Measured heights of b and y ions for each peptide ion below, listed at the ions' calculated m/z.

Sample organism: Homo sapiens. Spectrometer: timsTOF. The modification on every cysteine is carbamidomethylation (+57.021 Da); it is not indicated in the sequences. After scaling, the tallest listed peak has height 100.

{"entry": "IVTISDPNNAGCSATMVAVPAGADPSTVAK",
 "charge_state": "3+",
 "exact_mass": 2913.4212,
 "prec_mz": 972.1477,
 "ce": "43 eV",
 "peaks": [[1400.647, 40, "b14"], [1183.632, 41, "y13"], [1112.595, 44, "y12"], [1025.526, 23, "b10"], [1013.526, 69, "y11"], [916.473, 72, "y10"], [845.436, 65, "y9"], [717.378, 21, "y7"], [629.350, 69, "b6"], [602.351, 22, "y6"], [507.267, 100, "y11++"], [427.292, 56, "b4"], [314.207, 36, "b3"]]}

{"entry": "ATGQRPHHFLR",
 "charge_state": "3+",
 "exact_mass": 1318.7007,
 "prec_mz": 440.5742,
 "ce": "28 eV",
 "peaks": [[885.444, 2, "b8"], [806.442, 22, "y6"], [748.385, 14, "b7"], [709.389, 5, "y5"], [624.839, 95, "y10++"], [611.326, 2, "b6"], [574.315, 100, "y9++"], [573.302, 5, "b10++"], [572.330, 16, "y4"], [545.805, 10, "y8++"], [514.273, 4, "b5"], [481.775, 9, "y7++"], [443.226, 4, "b8++"], [435.271, 9, "y3"], [403.725, 8, "y6++"], [355.198, 1, "y5++"], [288.203, 10, "y2"], [286.669, 16, "y4++"]]}

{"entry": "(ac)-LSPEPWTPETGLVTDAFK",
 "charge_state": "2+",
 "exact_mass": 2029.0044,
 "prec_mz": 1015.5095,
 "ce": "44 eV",
 "peaks": [[1561.790, 21, "y14"], [1350.658, 54, "b12"], [1278.658, 31, "y12"], [1237.573, 33, "b11"], [1177.610, 37, "y11"], [853.409, 47, "b7"], [850.467, 14, "y8"], [752.361, 22, "b6"], [680.361, 63, "y6"], [581.293, 23, "y5"], [566.282, 53, "b5"], [480.245, 35, "y4"], [469.229, 100, "b4"], [243.134, 35, "b2"]]}

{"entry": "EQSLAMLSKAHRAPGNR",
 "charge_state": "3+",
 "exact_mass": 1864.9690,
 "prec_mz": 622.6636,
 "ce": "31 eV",
 "peaks": [[1059.550, 6, "b10"], [868.970, 25, "y16++"], [807.433, 20, "y7"], [761.425, 57, "y14++"], [704.883, 100, "y13++"], [670.374, 11, "y6"], [669.365, 8, "y12++"], [603.844, 18, "y11++"], [547.302, 54, "y10++"], [458.225, 6, "b4"], [345.140, 20, "b3"]]}

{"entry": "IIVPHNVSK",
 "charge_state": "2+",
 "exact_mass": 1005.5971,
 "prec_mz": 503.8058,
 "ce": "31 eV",
 "peaks": [[893.520, 15, "y8"], [780.436, 38, "y7"], [681.368, 100, "y6"], [584.315, 22, "y5"], [447.256, 15, "y4"], [326.244, 16, "b3"], [227.175, 65, "b2"]]}

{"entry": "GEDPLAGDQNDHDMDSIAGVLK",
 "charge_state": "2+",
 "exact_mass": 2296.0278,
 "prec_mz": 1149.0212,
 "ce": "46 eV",
 "peaks": [[1185.593, 38, "y11"], [933.507, 43, "y9"], [687.440, 44, "y7"], [583.272, 100, "b6"], [487.324, 95, "y5"]]}

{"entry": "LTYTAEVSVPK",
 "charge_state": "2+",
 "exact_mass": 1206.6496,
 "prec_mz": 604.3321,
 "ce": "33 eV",
 "peaks": [[1094.573, 17, "y10"], [993.525, 52, "y9"], [964.499, 17, "b9"], [865.430, 13, "b8"], [830.462, 67, "y8"], [778.398, 13, "b7"], [729.414, 48, "y7"], [679.330, 35, "b6"], [658.377, 100, "y6"], [550.287, 26, "b5"], [529.334, 27, "y5"], [479.250, 26, "b4"], [430.266, 71, "y4"], [378.202, 33, "b3"], [343.234, 43, "y3"], [244.166, 51, "y2"], [215.139, 60, "b2"]]}

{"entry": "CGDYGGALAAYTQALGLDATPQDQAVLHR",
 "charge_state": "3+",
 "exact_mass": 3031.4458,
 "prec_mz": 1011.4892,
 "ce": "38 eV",
 "peaks": [[1350.691, 24, "y26++"], [1350.676, 39, "y12"], [1269.159, 31, "y25++"], [1240.648, 24, "y24++"], [1235.649, 14, "y11"], [1212.138, 25, "y23++"], [1176.619, 37, "y22++"], [1164.612, 23, "y10"], [1120.077, 26, "y21++"], [1099.451, 53, "b11"], [1084.558, 63, "y20++"], [1063.564, 20, "y9"], [1049.040, 36, "y19++"], [967.508, 34, "y18++"], [936.388, 41, "b10"], [865.351, 39, "b9"], [852.955, 30, "y16++"], [794.314, 32, "b8"], [760.894, 82, "y14++"], [732.384, 41, "y13++"], [681.230, 100, "b7"], [675.842, 48, "y12++"], [618.328, 13, "y11++"], [610.193, 22, "b6"], [595.367, 38, "y5"], [553.171, 29, "b5"], [532.286, 63, "y9++"], [496.150, 29, "b4"], [425.262, 77, "y3"], [333.086, 36, "b3"]]}

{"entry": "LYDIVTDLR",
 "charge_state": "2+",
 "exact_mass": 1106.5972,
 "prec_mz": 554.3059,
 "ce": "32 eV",
 "peaks": [[994.520, 47, "y8"], [831.457, 57, "y7"], [716.430, 100, "y6"], [604.334, 40, "b5"], [603.346, 71, "y5"], [504.278, 50, "y4"], [392.182, 52, "b3"], [288.203, 48, "y2"]]}

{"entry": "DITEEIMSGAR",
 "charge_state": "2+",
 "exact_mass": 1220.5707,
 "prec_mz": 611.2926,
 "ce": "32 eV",
 "peaks": [[993.467, 78, "y9"], [976.429, 9, "b9"], [892.419, 55, "y8"], [832.376, 6, "b7"], [763.377, 100, "y7"], [701.335, 15, "b6"], [634.334, 76, "y6"], [588.251, 32, "b5"], [521.250, 62, "y5"], [459.209, 12, "b4"], [390.210, 62, "y4"], [330.166, 21, "b3"], [303.178, 20, "y3"], [246.156, 10, "y2"], [229.118, 4, "b2"]]}

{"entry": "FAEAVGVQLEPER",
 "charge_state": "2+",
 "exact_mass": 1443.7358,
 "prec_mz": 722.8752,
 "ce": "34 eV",
 "peaks": [[1226.638, 16, "y11"], [1097.595, 18, "y10"], [1026.558, 41, "y9"], [927.489, 100, "y8"], [915.493, 23, "b9"], [870.468, 20, "y7"], [802.409, 10, "b8"], [771.400, 28, "y6"], [674.351, 16, "b7"], [643.341, 27, "y5"], [575.282, 26, "b6"], [530.257, 32, "y4"], [518.261, 24, "b5"], [419.193, 66, "b4"], [401.214, 36, "y3"], [348.155, 17, "b3"]]}

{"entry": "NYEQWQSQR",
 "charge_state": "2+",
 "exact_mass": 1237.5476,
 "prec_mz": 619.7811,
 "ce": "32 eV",
 "peaks": [[1124.512, 57, "y8"], [961.449, 72, "y7"], [936.385, 23, "b7"], [849.353, 35, "b6"], [832.406, 84, "y6"], [721.294, 56, "b5"], [704.347, 100, "y5"], [535.215, 60, "b4"], [518.268, 37, "y4"], [407.156, 68, "b3"], [390.210, 81, "y3"], [303.178, 71, "y2"], [278.114, 48, "b2"]]}

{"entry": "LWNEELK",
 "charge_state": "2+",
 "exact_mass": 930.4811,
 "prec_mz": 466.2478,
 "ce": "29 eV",
 "peaks": [[818.404, 59, "y6"], [785.383, 12, "b6"], [672.299, 24, "b5"], [632.325, 100, "y5"], [518.282, 19, "y4"], [414.214, 21, "b3"], [389.239, 43, "y3"], [300.171, 17, "b2"], [260.197, 26, "y2"]]}